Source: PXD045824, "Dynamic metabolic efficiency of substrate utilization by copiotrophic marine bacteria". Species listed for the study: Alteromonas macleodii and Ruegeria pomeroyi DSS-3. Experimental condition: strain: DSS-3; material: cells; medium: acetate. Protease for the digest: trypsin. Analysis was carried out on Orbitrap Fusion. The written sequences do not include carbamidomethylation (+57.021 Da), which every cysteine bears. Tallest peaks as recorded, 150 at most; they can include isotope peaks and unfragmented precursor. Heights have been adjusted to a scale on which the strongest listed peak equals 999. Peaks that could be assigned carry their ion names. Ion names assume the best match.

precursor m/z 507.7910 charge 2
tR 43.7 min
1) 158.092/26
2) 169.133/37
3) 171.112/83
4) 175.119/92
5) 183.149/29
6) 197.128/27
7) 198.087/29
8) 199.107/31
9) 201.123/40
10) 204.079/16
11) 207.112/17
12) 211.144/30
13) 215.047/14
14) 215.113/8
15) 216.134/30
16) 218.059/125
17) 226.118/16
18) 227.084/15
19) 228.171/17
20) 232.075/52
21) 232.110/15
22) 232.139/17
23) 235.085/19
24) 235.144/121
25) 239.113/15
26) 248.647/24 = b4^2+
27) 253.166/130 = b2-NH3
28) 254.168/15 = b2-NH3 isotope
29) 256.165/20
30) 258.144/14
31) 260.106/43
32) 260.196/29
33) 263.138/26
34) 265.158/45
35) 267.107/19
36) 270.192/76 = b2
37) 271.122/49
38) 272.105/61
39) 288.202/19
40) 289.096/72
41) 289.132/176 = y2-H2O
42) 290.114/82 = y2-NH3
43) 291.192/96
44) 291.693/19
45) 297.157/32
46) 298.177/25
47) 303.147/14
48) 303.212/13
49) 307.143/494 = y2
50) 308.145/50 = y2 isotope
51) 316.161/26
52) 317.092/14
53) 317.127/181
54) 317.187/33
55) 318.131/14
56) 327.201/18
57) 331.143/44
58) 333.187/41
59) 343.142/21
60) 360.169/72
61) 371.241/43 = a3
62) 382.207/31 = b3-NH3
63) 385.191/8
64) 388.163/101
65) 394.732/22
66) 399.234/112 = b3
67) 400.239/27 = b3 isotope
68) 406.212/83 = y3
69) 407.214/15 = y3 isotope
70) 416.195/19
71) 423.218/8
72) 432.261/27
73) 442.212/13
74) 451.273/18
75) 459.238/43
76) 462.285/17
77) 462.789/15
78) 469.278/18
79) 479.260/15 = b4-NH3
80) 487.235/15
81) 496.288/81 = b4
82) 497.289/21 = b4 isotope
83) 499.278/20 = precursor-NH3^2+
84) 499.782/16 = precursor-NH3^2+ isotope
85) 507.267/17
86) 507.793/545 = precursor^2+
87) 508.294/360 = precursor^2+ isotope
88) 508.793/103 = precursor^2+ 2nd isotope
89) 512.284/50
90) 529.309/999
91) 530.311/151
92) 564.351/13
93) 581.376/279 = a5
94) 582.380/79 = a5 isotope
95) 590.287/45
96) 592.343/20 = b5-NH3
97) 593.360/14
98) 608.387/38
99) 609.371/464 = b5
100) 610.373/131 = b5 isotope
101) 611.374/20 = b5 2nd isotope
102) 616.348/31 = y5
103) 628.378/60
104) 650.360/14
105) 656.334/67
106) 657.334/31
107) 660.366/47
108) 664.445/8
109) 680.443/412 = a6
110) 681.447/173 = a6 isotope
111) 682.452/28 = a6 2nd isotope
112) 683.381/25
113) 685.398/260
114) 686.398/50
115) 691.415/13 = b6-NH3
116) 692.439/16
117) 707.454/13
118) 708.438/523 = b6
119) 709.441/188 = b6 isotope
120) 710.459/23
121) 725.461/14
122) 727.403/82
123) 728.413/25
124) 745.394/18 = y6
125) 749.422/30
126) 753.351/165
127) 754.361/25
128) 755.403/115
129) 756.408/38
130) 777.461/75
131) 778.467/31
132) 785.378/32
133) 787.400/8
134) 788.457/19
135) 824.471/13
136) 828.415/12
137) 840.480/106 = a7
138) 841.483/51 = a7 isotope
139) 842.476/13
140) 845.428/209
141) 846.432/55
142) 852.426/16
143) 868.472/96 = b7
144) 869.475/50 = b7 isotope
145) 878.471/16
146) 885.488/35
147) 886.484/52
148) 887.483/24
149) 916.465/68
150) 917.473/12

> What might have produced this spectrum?
#1 LREPIVCK (high, 99%)

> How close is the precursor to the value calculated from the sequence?
theoretical_mz=507.7919; error=-1.7 ppm.

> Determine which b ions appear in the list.
b2, b3, b4, b5, b6 and b7.